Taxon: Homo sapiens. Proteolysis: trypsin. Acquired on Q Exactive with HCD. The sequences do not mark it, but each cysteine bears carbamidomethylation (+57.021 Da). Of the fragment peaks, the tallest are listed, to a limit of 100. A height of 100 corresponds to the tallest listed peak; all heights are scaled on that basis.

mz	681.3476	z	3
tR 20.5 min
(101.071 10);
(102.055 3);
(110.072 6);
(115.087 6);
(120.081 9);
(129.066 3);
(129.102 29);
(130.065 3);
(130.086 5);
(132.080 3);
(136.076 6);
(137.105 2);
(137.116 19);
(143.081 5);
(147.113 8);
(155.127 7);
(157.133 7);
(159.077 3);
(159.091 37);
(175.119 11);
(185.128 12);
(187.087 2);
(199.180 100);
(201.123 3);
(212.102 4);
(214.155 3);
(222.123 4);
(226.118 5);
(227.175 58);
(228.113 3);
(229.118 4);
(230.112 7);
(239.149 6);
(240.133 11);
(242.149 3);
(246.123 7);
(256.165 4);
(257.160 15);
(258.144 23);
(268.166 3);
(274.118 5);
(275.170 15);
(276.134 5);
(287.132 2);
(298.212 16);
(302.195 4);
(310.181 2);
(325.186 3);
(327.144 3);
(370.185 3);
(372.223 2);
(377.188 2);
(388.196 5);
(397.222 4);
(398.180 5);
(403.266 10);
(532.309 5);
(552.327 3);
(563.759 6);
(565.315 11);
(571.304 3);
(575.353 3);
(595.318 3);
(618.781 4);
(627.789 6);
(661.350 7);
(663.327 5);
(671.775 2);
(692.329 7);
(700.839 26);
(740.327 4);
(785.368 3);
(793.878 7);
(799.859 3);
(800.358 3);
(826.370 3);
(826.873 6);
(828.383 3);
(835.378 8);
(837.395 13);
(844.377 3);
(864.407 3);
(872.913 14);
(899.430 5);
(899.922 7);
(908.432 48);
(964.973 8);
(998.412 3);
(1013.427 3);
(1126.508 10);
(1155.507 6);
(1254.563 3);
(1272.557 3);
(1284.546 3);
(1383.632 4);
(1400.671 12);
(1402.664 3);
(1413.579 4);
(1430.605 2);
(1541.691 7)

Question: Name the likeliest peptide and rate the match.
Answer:
* ILAASWPQNREDEEKQK | 99%

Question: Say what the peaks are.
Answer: {"101.071": "immonium Q", "102.055": "immonium E", "115.087": "AA-CO internal", "129.102": "y1-H2O+", "130.086": "y1-NH3+", "143.081": "AA internal", "147.113": "y1+", "157.133": "LA-CO internal", "159.077": "AS internal", "159.091": "immonium W", "185.128": "LA internal", "199.180": "a2+", "212.102": "AAS-H2O internal", "226.118": "PQ internal", "227.175": "b2+", "230.112": "AAS internal", "246.123": "SW-CO internal", "256.165": "LAA internal", "257.160": "y2-H2O+", "258.144": "y2-NH3+", "274.118": "SW internal", "275.170": "y2+", "298.212": "b3+", "403.266": "y3+", "532.309": "y4+", "661.350": "y5+", "692.329": "y11-NH3++", "700.839": "y11++", "740.327": "PQNRED internal", "785.368": "y12-NH3++", "793.878": "y12++", "828.383": "y13-H2O++", "837.395": "y13++", "864.407": "y14-NH3++", "872.913": "y14++", "899.430": "y15-H2O++", "899.922": "y15-NH3++", "908.432": "y15++", "964.973": "y16++", "1400.671": "y11+"}

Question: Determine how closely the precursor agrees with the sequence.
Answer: The expected m/z is 681.3482, making the error -0.9 ppm.

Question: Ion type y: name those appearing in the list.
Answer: y1, y2, y3, y4, y5, y11, y12, y13, y14, y15 and y16.

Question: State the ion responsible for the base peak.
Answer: That's a2+ at m/z 199.180, in other words the first 2 residues (IL), charge 1+, minus CO.

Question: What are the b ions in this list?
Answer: b2 and b3.